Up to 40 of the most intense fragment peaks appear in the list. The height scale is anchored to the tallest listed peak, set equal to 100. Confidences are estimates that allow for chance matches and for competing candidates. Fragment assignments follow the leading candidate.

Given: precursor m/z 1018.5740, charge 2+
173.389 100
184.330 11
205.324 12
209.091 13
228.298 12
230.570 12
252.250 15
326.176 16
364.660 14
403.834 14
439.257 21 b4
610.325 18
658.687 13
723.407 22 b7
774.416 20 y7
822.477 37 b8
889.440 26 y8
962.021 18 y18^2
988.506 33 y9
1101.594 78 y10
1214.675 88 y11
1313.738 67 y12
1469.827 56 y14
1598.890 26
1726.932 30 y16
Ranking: {"LPVEQGVVILVDDVIQSGR": "firm"}
Mods: none | Molecular formula: C90H154N24O29 | Error: +1.0 ppm | Share of listed intensity explained: 64% | Bonds covered: 10 of 18 | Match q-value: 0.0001 | Order not shown by the fragments: P2-V3, G6-V7, D13-R19

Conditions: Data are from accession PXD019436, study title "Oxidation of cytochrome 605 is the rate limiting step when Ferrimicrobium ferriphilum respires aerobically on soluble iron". Origin (species): Ferrimicrobium acidiphilum DSM 19497. Recorded for this sample: run type: fraction series; strain: DSM 19497; material: cells; fraction: basic reverse phase fraction 12. Proteins were cut into peptides with trypsin. Measured on Orbitrap Fusion (HCD).